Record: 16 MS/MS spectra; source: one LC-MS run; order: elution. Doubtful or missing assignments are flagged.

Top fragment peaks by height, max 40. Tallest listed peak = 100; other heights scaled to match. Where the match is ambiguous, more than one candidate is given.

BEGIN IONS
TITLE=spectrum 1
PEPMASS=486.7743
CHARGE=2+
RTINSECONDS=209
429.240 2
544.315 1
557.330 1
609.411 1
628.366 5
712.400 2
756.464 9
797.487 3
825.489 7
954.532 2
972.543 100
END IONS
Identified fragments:
- y4, 429.240
- y5, 557.330
- y6, 628.366
- y7, 756.464
- b5, 544.315
- b7, 712.400
- b8, 825.489
- a8, 797.487
- precursor, 972.543
Candidate: SEKAKPALE
ID confidence: 0.99

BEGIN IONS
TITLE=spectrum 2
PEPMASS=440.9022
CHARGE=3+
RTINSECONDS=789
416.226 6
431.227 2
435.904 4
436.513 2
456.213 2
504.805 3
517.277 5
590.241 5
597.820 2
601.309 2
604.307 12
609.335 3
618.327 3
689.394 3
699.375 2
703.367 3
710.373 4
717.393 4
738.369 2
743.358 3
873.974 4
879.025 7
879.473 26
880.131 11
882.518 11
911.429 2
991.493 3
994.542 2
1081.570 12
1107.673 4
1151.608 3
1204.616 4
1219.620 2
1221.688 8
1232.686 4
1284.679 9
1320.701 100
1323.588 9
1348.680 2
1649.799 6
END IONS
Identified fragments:
- y4, 416.226
- y5, 517.277
- y6, 604.307
- y7, 703.367
- y9, 994.542
- y10, 1081.570
- b5, 618.327
- b6, 717.393
- b5-NH3, 601.309
- b6-H2O, 699.375
- a6, 689.394
- precursor, 1320.701
Candidate: (-17.03)-QKSYKVSTSGPR
ID confidence: 0.99

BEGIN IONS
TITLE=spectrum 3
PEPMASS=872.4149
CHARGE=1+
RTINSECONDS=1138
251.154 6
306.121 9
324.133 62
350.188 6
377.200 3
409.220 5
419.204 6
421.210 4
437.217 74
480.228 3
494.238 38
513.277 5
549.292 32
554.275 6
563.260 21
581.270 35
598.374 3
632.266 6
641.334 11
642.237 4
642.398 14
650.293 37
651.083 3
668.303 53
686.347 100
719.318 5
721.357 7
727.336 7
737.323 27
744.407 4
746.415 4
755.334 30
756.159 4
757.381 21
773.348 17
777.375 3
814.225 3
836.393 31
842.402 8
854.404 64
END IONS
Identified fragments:
- y6, 549.292
- y7, 686.347
- y8, 757.381
- b3, 324.133
- b4, 437.217
- b5, 494.238
- b6, 581.270
- b7, 668.303
- b8, 755.334
- b4-H2O, 419.204
- b6-H2O, 563.260
- b7-H2O, 650.293
- b8-H2O, 737.323
- a4, 409.220
- a8, 727.336
- precursor-H2O, 854.404
- internal HL, 251.154
Candidate: DAHLGSSSV
ID confidence: 0.99

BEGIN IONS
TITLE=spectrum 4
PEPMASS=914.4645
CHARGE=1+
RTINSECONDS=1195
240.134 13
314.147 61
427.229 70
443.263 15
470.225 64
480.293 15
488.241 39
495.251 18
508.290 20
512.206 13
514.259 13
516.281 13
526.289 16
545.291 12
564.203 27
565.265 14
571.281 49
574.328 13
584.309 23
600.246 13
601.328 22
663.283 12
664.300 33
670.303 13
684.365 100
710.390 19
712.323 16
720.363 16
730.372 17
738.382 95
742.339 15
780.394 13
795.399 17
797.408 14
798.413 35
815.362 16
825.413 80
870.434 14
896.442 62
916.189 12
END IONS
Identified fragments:
- y3, 314.147
- y4, 427.229
- y5, 514.259
- y6, 571.281
- y7, 684.365
- b5, 488.241
- b6, 601.328
- b7, 738.382
- b8, 825.413
- y8-H2O, 795.399
- b5-H2O, 470.225
- b7-H2O, 720.363
- a7, 710.390
- a8, 797.408
- precursor-H2O, 896.442
Candidate: TEIGSIHSA
ID confidence: 0.99

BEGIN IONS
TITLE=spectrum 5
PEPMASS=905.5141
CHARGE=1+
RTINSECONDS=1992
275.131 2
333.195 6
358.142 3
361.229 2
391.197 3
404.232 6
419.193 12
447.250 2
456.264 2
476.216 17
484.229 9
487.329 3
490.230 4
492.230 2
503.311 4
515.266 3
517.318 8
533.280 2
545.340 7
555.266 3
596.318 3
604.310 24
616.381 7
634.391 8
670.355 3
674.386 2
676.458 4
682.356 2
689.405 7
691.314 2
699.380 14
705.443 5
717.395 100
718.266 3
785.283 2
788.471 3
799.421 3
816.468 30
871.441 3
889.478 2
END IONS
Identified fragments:
- y5, 487.329
- y6, 634.391
- y7, 705.443
- b4, 419.193
- b5, 476.216
- b6, 604.310
- b7, 717.395
- b8, 816.468
- b7-H2O, 699.380
- b8-NH3, 799.421
- a4, 391.197
- a7, 689.405
- a8, 788.471
- internal FGK, 333.195
- internal AFGK, 404.232
Candidate: AEAFGKIVA
ID confidence: 0.99

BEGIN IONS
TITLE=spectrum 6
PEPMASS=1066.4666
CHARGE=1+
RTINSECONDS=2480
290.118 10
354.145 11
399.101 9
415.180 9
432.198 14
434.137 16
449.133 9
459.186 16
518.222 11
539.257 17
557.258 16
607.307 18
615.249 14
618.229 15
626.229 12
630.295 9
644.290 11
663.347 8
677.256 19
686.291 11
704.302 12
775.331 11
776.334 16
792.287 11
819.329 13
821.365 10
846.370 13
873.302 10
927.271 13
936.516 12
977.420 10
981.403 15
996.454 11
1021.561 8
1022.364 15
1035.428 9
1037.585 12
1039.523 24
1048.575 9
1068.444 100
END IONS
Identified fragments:
- b3, 290.118
- b5, 518.222
- b7, 704.302
- b8, 775.331
- b10, 977.420
- y7-H2O, 630.295
- b6-H2O, 615.249
- b7-H2O, 686.291
Candidate: SMAEVDAAMAA
ID confidence: 0.99

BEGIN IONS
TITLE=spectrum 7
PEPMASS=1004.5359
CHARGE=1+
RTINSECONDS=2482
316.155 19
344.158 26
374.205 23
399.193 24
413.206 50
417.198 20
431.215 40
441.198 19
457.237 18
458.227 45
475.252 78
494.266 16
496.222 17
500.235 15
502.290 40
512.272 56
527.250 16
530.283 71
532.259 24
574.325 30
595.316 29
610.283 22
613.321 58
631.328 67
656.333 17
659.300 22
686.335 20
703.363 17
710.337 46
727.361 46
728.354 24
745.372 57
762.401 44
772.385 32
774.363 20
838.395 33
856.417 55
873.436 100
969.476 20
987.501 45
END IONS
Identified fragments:
- y3, 374.205
- y4, 475.252
- y5, 574.325
- y6, 703.363
- b4, 431.215
- b5, 530.283
- b6, 631.328
- b7, 745.372
- b8, 873.436
- y4-H2O, 457.237
- y4-NH3, 458.227
- y6-NH3, 686.335
- y7-H2O, 772.385
- b4-H2O, 413.206
- b5-H2O, 512.272
- b6-H2O, 613.321
- b7-H2O, 727.361
- b7-NH3, 728.354
- b8-NH3, 856.417
- a5, 502.290
- precursor-NH3, 987.501
- internal SEV, 316.155
- internal TNQ, 344.158
- internal SEVT, 417.198
Candidate: TLSEVTNQL
ID confidence: 0.99

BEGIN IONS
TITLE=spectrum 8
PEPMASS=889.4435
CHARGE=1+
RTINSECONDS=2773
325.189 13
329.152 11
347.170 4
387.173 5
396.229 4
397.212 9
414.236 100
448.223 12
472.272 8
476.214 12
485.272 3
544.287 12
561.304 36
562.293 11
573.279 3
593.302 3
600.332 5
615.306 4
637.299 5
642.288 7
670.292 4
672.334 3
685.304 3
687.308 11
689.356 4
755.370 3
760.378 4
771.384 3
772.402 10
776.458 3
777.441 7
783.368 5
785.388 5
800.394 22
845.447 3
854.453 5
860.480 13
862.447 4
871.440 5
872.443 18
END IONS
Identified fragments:
- y4, 414.236
- y5, 561.304
- y7, 689.356
- b4, 329.152
- b5, 476.214
- b7, 687.308
- b8, 800.394
- y4-H2O, 396.229
- y4-NH3, 397.212
- y5-NH3, 544.287
- y6-NH3, 615.306
- y7-NH3, 672.334
- b7-NH3, 670.292
- b8-NH3, 783.368
- a5, 448.223
- a8, 772.402
- precursor-H2O, 871.440
- internal PNL, 325.189
Candidate: AEGAFPNLA
ID confidence: 0.99

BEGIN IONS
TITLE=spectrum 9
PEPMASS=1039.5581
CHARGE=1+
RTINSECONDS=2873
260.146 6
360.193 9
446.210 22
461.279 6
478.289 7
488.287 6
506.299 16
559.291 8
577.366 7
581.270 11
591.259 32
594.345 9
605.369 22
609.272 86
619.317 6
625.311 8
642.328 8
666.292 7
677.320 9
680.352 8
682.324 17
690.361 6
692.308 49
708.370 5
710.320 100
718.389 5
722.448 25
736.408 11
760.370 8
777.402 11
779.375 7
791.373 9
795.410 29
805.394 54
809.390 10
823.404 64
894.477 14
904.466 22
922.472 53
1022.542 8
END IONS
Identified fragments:
- y6, 722.448
- b4, 446.210
- b5, 609.272
- b6, 710.320
- b7, 823.404
- b8, 922.472
- b5-H2O, 591.259
- b6-H2O, 692.308
- b7-H2O, 805.394
- b8-H2O, 904.466
- a5, 581.270
- a6, 682.324
- a7, 795.410
- a8, 894.477
- internal MK, 260.146
- internal KYTI, 506.299
Candidate: DAMKYTIVV
ID confidence: 0.99

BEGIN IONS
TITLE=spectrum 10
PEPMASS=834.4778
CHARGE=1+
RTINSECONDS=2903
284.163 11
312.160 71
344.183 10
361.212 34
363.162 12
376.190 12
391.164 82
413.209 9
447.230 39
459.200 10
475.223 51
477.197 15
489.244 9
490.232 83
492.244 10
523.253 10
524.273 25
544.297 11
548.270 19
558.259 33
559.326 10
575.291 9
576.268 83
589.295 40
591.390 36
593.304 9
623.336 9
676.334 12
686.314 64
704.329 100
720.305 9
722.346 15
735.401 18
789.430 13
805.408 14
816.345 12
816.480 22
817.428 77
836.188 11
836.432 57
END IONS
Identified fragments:
- y5, 591.390
- b4, 391.164
- b5, 490.232
- b6, 589.295
- a4, 363.162
- precursor-H2O, 816.480
- precursor-NH3, 817.428
Candidate: GEGFVVKV
ID confidence: 0.75
Runners-up: FENVVKV (confidence 0.10); FDQVVKV (confidence 0.10)
Another sequence also explains some of the peaks.

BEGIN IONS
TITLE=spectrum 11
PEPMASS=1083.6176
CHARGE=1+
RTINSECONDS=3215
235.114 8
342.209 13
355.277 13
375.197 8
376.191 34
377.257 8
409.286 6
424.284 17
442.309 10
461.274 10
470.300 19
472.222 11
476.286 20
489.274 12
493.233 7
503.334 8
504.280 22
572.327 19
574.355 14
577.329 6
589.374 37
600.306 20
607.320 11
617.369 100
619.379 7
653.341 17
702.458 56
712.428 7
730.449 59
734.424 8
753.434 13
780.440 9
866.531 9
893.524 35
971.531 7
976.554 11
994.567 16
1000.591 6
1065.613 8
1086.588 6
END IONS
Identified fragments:
- b3, 355.277
- b4, 470.300
- b5, 617.369
- b6, 730.449
- b7, 893.524
- b8, 994.567
- b6-H2O, 712.428
- b8-H2O, 976.554
- a4, 442.309
- a5, 589.374
- a6, 702.458
- precursor-H2O, 1065.613
- internal IID, 342.209
- internal IDF, 376.191
- internal IIDF, 489.274
Candidate: KIIDFIYTA
ID confidence: 0.99

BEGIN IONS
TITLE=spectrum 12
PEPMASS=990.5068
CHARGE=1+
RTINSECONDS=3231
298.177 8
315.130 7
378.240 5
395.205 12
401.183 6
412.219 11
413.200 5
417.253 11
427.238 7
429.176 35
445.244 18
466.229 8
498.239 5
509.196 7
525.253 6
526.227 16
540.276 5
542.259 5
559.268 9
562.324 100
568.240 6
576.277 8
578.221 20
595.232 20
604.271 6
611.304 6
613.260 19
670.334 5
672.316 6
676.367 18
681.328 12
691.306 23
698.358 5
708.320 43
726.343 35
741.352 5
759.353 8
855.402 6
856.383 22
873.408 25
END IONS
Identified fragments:
- y3, 378.240
- y5, 562.324
- y6, 676.367
- b3, 315.130
- b4, 429.176
- b5, 526.227
- b6, 613.260
- b7, 726.343
- b8, 873.408
- b5-NH3, 509.196
- b8-H2O, 855.402
- b8-NH3, 856.383
- a4, 401.183
- a5, 498.239
- a7, 698.358
- internal PSL, 298.177
- internal NPSL, 412.219
- internal PSLF, 445.244
Candidate: DAQNPSLFV
ID confidence: 0.99

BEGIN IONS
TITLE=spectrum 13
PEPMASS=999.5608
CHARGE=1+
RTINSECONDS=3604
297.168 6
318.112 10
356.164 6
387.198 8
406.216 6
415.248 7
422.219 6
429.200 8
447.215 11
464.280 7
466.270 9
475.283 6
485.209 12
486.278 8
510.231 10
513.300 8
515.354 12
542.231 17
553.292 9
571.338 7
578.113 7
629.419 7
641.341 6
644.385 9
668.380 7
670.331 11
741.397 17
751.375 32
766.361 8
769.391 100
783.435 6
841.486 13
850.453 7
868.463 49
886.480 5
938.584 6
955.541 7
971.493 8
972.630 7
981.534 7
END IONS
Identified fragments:
- y5, 515.354
- y6, 644.385
- b3, 356.164
- b4, 485.209
- b5, 542.231
- b6, 670.331
- b7, 769.391
- b8, 868.463
- b7-H2O, 751.375
- b8-H2O, 850.453
- a7, 741.397
- precursor-H2O, 981.534
- internal MEG, 318.112
Candidate: (-17.03)-QLMEGKVVL
ID confidence: 0.99

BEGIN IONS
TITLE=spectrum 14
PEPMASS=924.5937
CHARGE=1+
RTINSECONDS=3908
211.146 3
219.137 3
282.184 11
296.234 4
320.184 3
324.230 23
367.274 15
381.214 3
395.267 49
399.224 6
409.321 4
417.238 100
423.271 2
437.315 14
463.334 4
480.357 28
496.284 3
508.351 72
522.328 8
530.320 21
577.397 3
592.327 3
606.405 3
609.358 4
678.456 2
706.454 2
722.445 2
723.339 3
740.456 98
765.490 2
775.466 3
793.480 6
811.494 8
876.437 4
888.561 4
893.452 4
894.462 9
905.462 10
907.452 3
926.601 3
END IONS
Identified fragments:
- y2, 219.137
- y3, 320.184
- y4, 417.238
- y5, 530.320
- y7, 740.456
- y8, 811.494
- b3, 282.184
- b4, 395.267
- b5, 508.351
- b7, 706.454
- b8, 793.480
- y4-H2O, 399.224
- y7-H2O, 722.445
- b8-H2O, 775.466
- a4, 367.274
- a5, 480.357
- a7, 678.456
- a8, 765.490
- internal PL, 211.146
- internal PLL, 324.230
- internal PLLPT, 522.328
- internal PLLPTS, 609.358
Candidate: IAPLLPTSL
ID confidence: 0.99

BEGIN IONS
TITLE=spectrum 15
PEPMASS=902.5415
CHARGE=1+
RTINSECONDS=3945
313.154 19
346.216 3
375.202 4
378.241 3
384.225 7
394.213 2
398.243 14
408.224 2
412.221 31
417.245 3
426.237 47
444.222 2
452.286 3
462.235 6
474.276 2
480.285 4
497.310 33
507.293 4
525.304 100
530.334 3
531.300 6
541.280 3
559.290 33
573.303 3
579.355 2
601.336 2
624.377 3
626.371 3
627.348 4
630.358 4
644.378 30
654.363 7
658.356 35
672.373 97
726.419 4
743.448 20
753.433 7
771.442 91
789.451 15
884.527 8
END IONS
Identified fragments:
- y3, 378.241
- y8, 789.451
- b5, 426.237
- b6, 525.304
- b7, 672.373
- b8, 771.442
- b5-H2O, 408.224
- b6-H2O, 507.293
- b7-H2O, 654.363
- b8-H2O, 753.433
- a5, 398.243
- a6, 497.310
- a7, 644.378
- a8, 743.448
- precursor-H2O, 884.527
- internal PSGA, 313.154
- internal VFV, 346.216
- internal GAVF, 375.202
- internal PSGAV, 412.221
- internal AVFV, 417.245
- internal PSGAVF, 559.290
Candidate: LPSGAVFVI
ID confidence: 0.65
Runners-up: TPVQVFVL (confidence 0.35)
Another sequence also explains some of the peaks.

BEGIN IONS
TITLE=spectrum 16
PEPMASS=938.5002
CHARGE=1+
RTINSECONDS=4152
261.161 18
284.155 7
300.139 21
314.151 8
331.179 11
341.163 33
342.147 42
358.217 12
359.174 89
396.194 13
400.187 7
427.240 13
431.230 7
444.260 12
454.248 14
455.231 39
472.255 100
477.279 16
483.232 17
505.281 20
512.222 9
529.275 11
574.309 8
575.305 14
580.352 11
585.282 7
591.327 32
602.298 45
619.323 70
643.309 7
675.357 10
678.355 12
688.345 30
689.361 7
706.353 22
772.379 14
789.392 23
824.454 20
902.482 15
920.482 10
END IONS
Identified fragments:
- y7, 824.454
- b3, 359.174
- b4, 472.255
- b5, 619.323
- b6, 706.353
- b4-H2O, 454.248
- b4-NH3, 455.231
- b5-NH3, 602.298
- b6-H2O, 688.345
- b7-H2O, 789.392
- a3, 331.179
- a4, 444.260
- a5, 591.327
- a6, 678.355
- precursor-H2O, 920.482
- internal FL, 261.161
- internal PFL, 358.217
- internal PFLF, 505.281
Candidate: NPFLFSTI
ID confidence: 0.99

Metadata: The biological source of the sample is Homo sapiens. There was no protease digestion in this experiment. Measurements were performed with timsTOF SCP as the instrument.